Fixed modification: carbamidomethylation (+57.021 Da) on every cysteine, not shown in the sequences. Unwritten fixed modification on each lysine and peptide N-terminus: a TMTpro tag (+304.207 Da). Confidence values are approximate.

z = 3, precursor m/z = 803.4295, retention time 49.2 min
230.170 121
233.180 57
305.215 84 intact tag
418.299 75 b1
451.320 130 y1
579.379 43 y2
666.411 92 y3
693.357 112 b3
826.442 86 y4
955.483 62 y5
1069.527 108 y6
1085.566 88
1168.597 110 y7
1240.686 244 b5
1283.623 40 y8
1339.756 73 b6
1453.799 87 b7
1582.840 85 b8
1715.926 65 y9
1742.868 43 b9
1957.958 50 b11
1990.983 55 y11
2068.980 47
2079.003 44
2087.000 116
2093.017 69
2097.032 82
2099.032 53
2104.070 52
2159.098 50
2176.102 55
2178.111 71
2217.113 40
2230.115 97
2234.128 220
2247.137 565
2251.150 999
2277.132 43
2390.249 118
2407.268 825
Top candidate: LCDKDVNECSQK, probability 99%
Calculated mass: 2407.2657 Da
Share of listed intensity explained: 30%
Species: Rattus norvegicus
Observed mass: 2407.267 Da
Order taken from the database: C2-D3

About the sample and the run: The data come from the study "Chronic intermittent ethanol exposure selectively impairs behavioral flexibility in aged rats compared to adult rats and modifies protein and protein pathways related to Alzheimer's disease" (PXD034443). The sample was sourced from Rattus norvegicus. The protein sample was treated with trypsin for digestion. Instrument = Q Exactive HF.